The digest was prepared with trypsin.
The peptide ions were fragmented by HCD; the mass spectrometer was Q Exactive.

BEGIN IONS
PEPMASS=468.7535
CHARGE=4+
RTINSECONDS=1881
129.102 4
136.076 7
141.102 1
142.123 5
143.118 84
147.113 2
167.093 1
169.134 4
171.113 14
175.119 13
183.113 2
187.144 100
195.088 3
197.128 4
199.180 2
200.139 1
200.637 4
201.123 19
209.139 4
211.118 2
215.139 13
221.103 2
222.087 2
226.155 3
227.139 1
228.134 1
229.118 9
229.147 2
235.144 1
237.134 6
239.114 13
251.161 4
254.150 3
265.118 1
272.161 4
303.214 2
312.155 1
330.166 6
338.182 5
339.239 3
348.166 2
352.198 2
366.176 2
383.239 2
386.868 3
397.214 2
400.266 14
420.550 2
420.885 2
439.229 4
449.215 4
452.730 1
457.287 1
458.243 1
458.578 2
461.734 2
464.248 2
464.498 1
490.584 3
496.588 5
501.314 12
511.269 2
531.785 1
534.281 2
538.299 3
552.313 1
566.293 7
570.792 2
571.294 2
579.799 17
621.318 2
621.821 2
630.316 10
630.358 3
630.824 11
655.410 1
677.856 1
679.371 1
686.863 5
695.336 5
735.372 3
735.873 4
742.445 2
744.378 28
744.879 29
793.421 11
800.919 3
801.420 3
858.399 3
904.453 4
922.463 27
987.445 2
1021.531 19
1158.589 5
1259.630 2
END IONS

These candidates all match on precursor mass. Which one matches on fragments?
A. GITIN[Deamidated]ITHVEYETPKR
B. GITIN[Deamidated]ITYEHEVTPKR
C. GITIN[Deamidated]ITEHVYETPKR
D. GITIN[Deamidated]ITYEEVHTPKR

A, that is, GITIN[Deamidated]ITHVEYETPKR. Tally of matched b and y ions: 28 for A, 20 for B, 24 for C and 20 for D.

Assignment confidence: 99%
What each peak is: 136.076 (immonium Y) | 143.118 (a2) | 171.113 (b2) | 175.119 (y1) | 187.144 (internal-IT-CO) | 197.128 (internal-IT-H2O) | 200.637 (y3++) | 201.123 (internal-IN[Deamidated]-CO) | 209.139 (internal-HV-CO) | 211.118 (internal-TH-CO) | 215.139 (internal-IT) | 221.103 (internal-TH-H2O) | 226.155 (internal-PK) | 229.118 (internal-IN[Deamidated]) | 237.134 (internal-HV) | 239.114 (internal-TH) | 251.161 (y4++) | 254.150 (b3-H2O) | 272.161 (b3) | 303.214 (y2) | 312.155 (internal-TIN[Deamidated]-H2O) | 330.166 (internal-TIN[Deamidated]) | 338.182 (internal-THV) | 348.166 (internal-HVE-H2O) | 352.198 (internal-ITH) | 366.176 (internal-HVE) | 383.239 (y3-NH3) | 386.868 (y9+++) | 397.214 (y6++) | 400.266 (y3) | 420.550 (y10+++) | 420.885 (y10+++ isotope) | 452.730 (y7-H2O++) | 458.243 (y11+++) | 458.578 (y11+++ isotope) | 461.734 (y7++) | 464.248 (precursor-H2O++++) | 464.498 (precursor-NH3++++) | 496.588 (y12+++) | 501.314 (y4) | 511.269 (y8++) | 534.281 (y13+++) | 570.792 (y9-H2O++) | 571.294 (y9-H2O++ isotope) | 579.799 (y9++) | 621.318 (y10-H2O++) | 621.821 (b11++) | 630.316 (y10++) | 630.358 (y5) | 630.824 (y10++ isotope) | 677.856 (y11-H2O++) | 686.863 (y11++) | 735.372 (y12-H2O++) | 735.873 (y12-H2O++ isotope) | 744.378 (y12++) | 744.879 (y12++ isotope) | 793.421 (y6) | 800.919 (y13++) | 801.420 (y13++ isotope) | 904.453 (y7-H2O) | 922.463 (y7) | 1021.531 (y8) | 1158.589 (y9) | 1259.630 (y10)